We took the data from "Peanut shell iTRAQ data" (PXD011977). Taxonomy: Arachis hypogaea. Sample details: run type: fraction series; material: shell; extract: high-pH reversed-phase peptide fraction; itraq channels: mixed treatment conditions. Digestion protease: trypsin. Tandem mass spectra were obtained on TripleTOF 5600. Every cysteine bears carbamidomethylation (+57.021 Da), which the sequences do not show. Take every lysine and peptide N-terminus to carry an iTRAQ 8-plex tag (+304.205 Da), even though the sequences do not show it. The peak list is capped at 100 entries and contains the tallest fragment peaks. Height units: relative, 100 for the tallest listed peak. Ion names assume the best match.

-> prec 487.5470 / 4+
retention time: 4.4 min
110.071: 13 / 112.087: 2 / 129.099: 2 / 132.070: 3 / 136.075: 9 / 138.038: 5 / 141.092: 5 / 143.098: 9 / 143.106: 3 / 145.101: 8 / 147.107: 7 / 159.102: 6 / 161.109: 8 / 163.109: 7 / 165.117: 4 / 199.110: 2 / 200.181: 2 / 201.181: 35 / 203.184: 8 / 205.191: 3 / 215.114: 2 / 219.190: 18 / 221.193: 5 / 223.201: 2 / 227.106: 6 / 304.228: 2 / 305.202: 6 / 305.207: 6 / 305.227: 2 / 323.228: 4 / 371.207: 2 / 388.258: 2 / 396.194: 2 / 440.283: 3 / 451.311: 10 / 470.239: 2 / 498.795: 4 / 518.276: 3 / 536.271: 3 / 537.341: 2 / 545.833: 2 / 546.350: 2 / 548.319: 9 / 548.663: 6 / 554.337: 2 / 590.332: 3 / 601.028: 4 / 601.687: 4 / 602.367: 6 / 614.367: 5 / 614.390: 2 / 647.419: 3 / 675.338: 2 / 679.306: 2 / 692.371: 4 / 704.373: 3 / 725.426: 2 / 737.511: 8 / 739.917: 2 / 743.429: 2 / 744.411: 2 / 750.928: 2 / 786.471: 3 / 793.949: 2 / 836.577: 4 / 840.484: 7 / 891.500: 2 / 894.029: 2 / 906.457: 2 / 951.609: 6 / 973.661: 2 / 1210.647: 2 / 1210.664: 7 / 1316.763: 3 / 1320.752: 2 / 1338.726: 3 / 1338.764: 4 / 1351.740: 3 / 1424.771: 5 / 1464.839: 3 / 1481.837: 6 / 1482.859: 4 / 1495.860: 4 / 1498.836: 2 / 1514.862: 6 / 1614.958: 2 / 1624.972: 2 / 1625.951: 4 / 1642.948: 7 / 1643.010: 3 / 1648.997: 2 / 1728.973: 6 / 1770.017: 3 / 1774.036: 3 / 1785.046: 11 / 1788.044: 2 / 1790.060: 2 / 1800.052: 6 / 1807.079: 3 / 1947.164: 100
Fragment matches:
y1 +K: 451.311
y2 +Y: 614.390
y3 +E: 743.429
y4 +P: 840.484
y5++ +R: 498.795
y6+++ +D: 371.207
y7 +V: 1210.664
b1 +K: 737.511
b2 +V: 836.577
b3 +D: 951.609
y3-H2O: 725.426
b6-NH3: 1316.763
immonium R-NH3: 112.087
immonium Y: 136.075
Call: KVDRPEYK (strong, 90%)
PTMs: only the fixed ones; Molecular formula: C67[13C]21H147N22[15N]3O23; Calculated monoisotopic mass: 1946.1717 Da; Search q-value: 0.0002